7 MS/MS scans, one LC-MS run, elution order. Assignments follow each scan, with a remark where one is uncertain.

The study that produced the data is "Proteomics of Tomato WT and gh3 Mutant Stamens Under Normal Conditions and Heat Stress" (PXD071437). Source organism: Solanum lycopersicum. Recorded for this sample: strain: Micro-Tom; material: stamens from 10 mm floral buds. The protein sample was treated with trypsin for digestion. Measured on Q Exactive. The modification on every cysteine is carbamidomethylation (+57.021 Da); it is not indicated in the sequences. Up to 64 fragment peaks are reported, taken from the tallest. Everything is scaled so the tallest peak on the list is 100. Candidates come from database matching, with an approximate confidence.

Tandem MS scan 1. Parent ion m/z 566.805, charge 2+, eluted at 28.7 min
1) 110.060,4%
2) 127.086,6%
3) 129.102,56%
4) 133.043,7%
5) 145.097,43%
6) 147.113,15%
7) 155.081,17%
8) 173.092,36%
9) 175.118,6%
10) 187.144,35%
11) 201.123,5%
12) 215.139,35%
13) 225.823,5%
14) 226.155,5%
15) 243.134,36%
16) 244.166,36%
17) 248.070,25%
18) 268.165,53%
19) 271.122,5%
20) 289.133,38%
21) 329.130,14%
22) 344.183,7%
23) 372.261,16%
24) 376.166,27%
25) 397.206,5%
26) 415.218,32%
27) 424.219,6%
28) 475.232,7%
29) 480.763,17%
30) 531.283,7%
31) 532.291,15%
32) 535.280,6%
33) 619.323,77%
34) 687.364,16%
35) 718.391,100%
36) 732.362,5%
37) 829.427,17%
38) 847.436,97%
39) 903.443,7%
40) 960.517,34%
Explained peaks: y1-H2O at 129.102, C(cam) immonium at 133.043, a2 at 145.097, y1 at 147.113, b2-H2O at 155.081, b2 at 173.092, internal TL-CO at 187.144, internal TL at 215.139, y2-H2O at 226.155, internal LE at 243.134, y2 at 244.166, internal SC at 248.070, b3-H2O at 268.165, internal CK at 289.133, internal TLE at 344.183, y3 at 372.261, internal SCK at 376.166, b4-H2O at 397.206, b4 at 415.218, y7(2+) at 424.219, internal VSCK at 475.232, y8(2+) at 480.763, y9(2+) at 531.283, y4 at 532.291, y5 at 619.323, y6 at 718.391, y7-H2O at 829.427, y7 at 847.436, y8 at 960.517
Sequences that fit:
#1 ATLEVSCKPK - 99%
Cleavages seen: 9 of 9; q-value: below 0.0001; Stretches of unproven order: none

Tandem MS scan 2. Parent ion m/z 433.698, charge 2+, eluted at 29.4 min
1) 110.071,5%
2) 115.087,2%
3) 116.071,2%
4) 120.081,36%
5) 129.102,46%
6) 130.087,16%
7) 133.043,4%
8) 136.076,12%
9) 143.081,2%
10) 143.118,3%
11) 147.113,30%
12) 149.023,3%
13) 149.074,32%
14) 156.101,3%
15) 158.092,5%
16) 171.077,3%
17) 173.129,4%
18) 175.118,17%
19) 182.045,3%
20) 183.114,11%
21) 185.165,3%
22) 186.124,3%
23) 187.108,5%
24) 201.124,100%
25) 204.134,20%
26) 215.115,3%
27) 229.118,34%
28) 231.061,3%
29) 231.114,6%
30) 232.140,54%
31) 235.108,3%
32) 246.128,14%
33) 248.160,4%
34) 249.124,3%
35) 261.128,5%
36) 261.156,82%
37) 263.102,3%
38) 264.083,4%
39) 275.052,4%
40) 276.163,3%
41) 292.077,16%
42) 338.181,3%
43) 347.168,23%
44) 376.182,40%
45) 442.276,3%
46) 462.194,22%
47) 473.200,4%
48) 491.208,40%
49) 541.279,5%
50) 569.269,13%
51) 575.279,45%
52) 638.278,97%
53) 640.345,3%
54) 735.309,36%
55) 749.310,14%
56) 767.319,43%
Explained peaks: F immonium at 120.081, y1-H2O at 129.102, y1-NH3 at 130.087, y1 at 147.113, y2-H2O at 186.124, y2-NH3 at 187.108, a2 at 201.124, y2 at 204.134, b2 at 229.118, internal DD at 231.061, internal FD-CO at 235.108, y3 at 261.156, internal FD at 263.102, b3 at 376.182, b4-H2O at 473.200, b4 at 491.208, y6 at 638.278, y7-H2O at 749.310, y7 at 767.319
Sequences that fit:
#1 VEFDDGGK - 99%
Cleavages seen: 7 of 7; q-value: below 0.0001; Stretches of unproven order: none

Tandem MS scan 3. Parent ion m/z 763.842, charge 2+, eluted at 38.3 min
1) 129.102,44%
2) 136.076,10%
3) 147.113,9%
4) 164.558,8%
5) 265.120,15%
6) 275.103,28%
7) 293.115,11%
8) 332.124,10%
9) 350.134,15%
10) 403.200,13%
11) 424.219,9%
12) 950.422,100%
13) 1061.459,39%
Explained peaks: y1-H2O at 129.102, Y immonium at 136.076, y1 at 147.113, a2 at 265.120, b2-H2O at 275.103, b2 at 293.115, b3-H2O at 332.124, b3 at 350.134, y3 at 424.219, y8 at 950.422, y9-NH3 at 1061.459
Sequences that fit:
#1 EYGVQPNADEYNK - 90%
Cleavages seen: 5 of 12; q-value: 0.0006; Stretches of unproven order: E1-Y2, V4-Q5, P6-E10, Y11-N12

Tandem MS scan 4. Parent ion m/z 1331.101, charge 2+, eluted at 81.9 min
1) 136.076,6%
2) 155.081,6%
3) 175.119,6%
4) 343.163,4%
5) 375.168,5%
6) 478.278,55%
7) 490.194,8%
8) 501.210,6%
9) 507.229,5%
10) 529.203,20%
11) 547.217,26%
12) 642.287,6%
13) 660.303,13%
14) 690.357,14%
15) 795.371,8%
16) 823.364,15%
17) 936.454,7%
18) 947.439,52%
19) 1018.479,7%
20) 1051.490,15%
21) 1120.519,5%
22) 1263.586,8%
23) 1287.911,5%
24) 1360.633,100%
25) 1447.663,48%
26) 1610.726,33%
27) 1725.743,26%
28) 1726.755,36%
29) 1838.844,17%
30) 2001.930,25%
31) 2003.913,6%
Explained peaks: Y immonium at 136.076, b2 at 155.081, y1 at 175.119, internal GGDI at 343.163, b4 at 375.168, y4 at 478.278, internal PYGGD at 490.194, b6-H2O at 529.203, b6 at 547.217, b7-H2O at 642.287, b7 at 660.303, y6 at 690.357, a8 at 795.371, b8 at 823.364, b9 at 936.454, y8 at 947.439, y9 at 1018.479, y12 at 1263.586, y13 at 1360.633, y14 at 1447.663, y15 at 1610.726, y16 at 1725.743, y16 iso1 at 1726.755, y17 at 1838.844, y18 at 2001.930
Sequences that fit:
#1 GPYGGDIYLDYSPGSTAPCPDGVFR - 99%
Cleavages seen: 15 of 24; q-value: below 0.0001; Stretches of unproven order: G1-P2, Y3-G4, G5-D6, G14-T16, P18-C19, P20-D21, G22-F24

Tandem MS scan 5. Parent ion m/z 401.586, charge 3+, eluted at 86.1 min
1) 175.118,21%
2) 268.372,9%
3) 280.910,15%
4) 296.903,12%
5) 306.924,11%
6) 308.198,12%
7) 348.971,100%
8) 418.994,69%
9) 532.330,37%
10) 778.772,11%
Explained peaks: y1 at 175.118, y4 at 532.330
Sequences that fit:
#1 LHPPLIMLLR - 60%

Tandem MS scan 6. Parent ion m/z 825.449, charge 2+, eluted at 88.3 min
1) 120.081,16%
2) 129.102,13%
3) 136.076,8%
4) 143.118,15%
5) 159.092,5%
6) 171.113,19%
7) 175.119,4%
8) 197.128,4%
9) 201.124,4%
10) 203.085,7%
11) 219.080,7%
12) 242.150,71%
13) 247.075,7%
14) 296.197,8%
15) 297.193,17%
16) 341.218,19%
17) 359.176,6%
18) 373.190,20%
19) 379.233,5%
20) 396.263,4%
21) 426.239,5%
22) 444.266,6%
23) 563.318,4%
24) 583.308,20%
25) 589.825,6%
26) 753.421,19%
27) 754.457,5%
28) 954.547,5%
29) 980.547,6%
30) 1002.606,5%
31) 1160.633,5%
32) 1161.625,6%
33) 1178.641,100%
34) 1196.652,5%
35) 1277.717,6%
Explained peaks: F immonium at 120.081, y1-H2O at 129.102, a2 at 143.118, b2 at 171.113, internal VP at 197.128, internal IS at 201.124, internal AM at 203.085, b3 at 242.150, b4 at 373.190, y5 at 583.308, y11(2+) at 589.825, y7 at 753.421, y9 at 980.547, y11-H2O at 1160.633, y11-NH3 at 1161.625, y11 at 1178.641, y12 at 1277.717
Sequences that fit:
#1 GIAMVPTNLGISFTTK - 90%
Cleavages seen: 7 of 15; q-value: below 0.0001; Stretches of unproven order: G1-I2, P6-T7, N8-L9, G10-I11, S12-K16

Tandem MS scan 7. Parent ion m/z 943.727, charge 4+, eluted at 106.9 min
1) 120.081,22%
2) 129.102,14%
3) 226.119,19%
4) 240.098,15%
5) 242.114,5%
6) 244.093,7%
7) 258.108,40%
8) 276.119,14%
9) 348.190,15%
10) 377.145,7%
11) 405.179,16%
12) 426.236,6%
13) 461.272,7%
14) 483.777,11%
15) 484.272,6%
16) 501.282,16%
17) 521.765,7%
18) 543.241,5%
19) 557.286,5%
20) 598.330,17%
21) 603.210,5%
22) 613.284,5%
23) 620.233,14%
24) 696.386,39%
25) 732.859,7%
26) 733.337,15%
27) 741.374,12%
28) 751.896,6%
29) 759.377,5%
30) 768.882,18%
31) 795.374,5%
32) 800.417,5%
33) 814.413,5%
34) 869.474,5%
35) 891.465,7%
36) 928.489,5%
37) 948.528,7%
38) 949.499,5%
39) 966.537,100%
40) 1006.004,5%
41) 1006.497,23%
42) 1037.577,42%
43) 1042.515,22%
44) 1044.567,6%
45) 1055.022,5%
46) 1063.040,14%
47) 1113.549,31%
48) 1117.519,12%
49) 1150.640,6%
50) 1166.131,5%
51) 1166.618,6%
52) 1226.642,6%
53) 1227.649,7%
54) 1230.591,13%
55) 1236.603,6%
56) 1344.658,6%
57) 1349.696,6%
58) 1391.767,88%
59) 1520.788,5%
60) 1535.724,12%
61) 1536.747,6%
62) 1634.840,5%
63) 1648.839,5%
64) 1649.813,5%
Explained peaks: F immonium at 120.081, y1-H2O at 129.102, internal PQ at 226.119, internal PGS at 242.114, internal NE at 244.093, b3-H2O at 258.108, b3 at 276.119, y4 at 348.190, internal NDF at 377.145, b4-H2O at 405.179, y9-H2O(2+) at 426.236, y5 at 461.272, y10(2+) at 483.777, internal PQFK at 501.282, y6 at 598.330, internal PSEIDA at 613.284, y15(2+) at 696.386, b13(2+) at 732.859, y16-H2O(2+) at 751.896, b14-H2O(2+) at 759.377, b7 at 795.374, y9 at 869.474, y18(2+) at 891.465, y10-H2O at 948.528, y10-NH3 at 949.499, y10 at 966.537, y20(2+) at 1006.004, y11 at 1037.577, y12 at 1150.640, b22-H2O(2+) at 1230.591, b11 at 1236.603, b12 at 1349.696, y15 at 1391.767, y16 at 1520.788, b14 at 1535.724, y17 at 1634.840, b15 at 1648.839
Sequences that fit:
#1 SSTFPQFKPSEIDAILNDFNEPGSLAPTGLHLGGSK - 99%
Cleavages seen: 19 of 35; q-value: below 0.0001; Stretches of unproven order: S1-T3, F4-F7, K8-E11, N17-D18, P22-S24, T28-L30, G33-K36